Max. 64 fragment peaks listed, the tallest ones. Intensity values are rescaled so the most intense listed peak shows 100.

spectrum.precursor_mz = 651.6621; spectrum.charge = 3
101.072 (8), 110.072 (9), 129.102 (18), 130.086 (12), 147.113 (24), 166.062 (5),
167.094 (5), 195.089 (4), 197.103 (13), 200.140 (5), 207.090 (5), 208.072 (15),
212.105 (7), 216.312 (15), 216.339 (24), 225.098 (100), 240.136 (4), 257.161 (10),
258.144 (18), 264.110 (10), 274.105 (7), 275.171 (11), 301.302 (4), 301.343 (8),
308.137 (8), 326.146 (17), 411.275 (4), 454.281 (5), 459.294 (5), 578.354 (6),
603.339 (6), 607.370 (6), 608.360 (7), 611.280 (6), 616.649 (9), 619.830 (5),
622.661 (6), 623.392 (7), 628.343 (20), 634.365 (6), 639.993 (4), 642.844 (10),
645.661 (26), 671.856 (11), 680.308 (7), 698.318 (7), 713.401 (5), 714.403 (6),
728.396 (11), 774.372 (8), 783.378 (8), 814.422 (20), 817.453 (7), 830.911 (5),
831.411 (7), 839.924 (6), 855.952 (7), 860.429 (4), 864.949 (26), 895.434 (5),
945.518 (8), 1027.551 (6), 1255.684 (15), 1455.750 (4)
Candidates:
1. SHTGDLSPNVQSRDAIQK [0.99]
Elemental formula: C80H133N27O30; Error: -3.4 ppm; Bonds covered: 11 of 17; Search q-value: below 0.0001; Taxon: Mus musculus; Residues whose order the peaks leave open: S1-H2, G4-D5, P8-V10, S12-D14
Ions assigned:
101.072 Q immonium
110.072 H immonium
129.102 y1-H2O
130.086 y1-NH3
147.113 y1
197.103 a2
207.090 b2-H2O
212.105 internal-PN
225.098 b2
257.161 y2-H2O
258.144 y2-NH3
274.105 internal-TGD
275.171 y2
308.137 b3-H2O
326.146 b3
459.294 y4
611.280 b6
619.830 y11-NH3 2+
628.343 y11 2+
645.661 parent-H2O 3+
671.856 y12 2+
680.308 b7-H2O
698.318 b7
713.401 y6-NH3
728.396 y13 2+
774.372 b15-H2O 2+
783.378 b15 2+
814.422 y15 2+
817.453 y7
830.911 b16-H2O 2+
831.411 b16-NH3 2+
839.924 b16 2+
855.952 y16-H2O 2+
864.949 y16 2+
895.434 b17-NH3 2+
945.518 y8
1027.551 y9-NH3
1255.684 y11

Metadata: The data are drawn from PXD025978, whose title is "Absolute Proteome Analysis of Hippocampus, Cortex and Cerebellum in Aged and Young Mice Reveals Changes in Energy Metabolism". The origin of the sample is Mus musculus. Sample details: strain: C57BL/10J; extract: SDS lysate, MED FASP LysC and trypsin digest. Digestion: trypsin. Instrument and fragmentation method: Q Exactive HF, HCD.